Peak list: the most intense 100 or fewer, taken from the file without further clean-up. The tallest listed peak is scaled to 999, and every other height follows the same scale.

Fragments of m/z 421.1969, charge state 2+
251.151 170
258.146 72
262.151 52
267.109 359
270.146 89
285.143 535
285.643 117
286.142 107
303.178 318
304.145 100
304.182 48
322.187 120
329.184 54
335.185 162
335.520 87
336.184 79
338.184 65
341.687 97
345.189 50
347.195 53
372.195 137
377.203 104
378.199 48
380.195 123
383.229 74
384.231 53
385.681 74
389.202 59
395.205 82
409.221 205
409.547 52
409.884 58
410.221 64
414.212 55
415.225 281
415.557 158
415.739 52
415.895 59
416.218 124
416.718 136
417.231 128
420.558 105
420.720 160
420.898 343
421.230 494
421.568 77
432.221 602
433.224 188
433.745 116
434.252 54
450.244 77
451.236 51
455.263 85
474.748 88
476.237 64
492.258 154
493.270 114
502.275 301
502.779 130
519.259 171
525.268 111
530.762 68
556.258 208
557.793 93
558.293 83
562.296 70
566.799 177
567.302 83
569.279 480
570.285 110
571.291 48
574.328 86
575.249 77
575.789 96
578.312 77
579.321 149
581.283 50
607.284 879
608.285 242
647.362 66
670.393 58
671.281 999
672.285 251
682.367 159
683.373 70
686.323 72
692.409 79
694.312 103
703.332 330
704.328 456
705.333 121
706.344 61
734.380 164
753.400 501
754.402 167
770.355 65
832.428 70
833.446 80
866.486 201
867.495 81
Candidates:
1. AVDM[+15.9949]AYR (90%)
Calculated mass: 840.3800 Da
Protein: 4-vinyl reductase 4VR domain-containing protein (MXAN_6755, Q1CXK1)
Protein positions: 108-114
Organism: Myxococcus xanthus
Residues whose order the peaks leave open: Y6-R7
Labelled peaks: 258.146 a3; 338.184 y2; 385.681 y6++; 389.202 prec-CH4SO++; 409.221 y3; 410.221 y3 iso1; 492.258 y4-CH4SO; 556.258 y4; 607.284 y5-CH4SO; 608.285 y5-CH4SO iso1; 671.281 y5; 672.285 y5 iso1; 770.355 y6
Further peaks fit a co-eluting peptide: KEHIAIHEAGR [z=3] - 303.178 y3; 395.205 b3; 432.221 y4; 569.279 y5; 682.367 y6; 692.409 b6; 753.400 y7; 866.486 y8

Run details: Species of origin: Myxococcus xanthus DK 1622. Recorded for this sample: strain: DK1622 background; material: cells. The digesting enzyme was trypsin. Instrument = Orbitrap Exploris 480; fragmentation = HCD.